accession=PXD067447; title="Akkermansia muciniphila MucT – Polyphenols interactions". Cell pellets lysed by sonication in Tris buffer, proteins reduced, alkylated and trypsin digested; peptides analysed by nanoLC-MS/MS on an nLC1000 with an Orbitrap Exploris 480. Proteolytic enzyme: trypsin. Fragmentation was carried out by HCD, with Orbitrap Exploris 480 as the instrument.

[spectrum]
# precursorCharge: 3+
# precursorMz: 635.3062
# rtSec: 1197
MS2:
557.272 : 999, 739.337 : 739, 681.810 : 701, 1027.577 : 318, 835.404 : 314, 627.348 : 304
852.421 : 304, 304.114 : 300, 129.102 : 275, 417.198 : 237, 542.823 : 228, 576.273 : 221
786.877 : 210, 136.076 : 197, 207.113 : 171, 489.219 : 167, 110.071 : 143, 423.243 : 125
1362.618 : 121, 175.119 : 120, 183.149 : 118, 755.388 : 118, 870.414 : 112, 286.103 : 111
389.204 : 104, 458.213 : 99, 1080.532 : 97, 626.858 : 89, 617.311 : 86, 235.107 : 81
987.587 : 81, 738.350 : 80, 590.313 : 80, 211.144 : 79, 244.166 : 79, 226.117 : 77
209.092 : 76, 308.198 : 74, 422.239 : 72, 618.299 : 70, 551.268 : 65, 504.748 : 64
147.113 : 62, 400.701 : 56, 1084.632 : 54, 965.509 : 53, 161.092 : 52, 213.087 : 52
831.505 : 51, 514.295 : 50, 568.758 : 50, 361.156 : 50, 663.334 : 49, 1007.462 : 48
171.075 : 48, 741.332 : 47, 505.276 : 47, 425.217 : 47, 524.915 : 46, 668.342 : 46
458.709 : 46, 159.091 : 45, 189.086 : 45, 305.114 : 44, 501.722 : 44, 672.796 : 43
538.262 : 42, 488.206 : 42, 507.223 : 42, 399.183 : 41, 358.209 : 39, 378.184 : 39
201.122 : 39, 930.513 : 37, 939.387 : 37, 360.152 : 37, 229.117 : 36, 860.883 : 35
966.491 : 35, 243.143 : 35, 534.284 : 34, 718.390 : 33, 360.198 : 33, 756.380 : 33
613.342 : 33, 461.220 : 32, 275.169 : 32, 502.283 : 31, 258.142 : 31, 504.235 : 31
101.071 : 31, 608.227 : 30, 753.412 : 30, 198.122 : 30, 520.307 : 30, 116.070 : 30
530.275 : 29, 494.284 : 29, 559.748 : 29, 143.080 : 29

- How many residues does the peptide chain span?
  16 residues long.

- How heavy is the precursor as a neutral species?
  Result 1902.897 Da; calc: (m/z − 1.00728) × 3.

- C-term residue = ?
  The residue is arginine (R).

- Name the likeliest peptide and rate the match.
  YAPPIPEEHDSYCVKR
Probability: 99%

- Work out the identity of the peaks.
  y14 3+	557.272
y11 2+	681.810
y14 2+	835.404
y13 2+	786.877
immonium Y	136.076
a2	207.113
immonium H	110.071
y11	1362.618
y1	175.119
y6	755.388
y7	870.414
b2	235.107
y12 2+	738.350
PPI internal	308.198
y9 2+	568.758
PPIPEE internal	663.334
y8	1007.462
y11-H2O 2+	672.796
y8 2+	504.235
PEEHD internal	608.227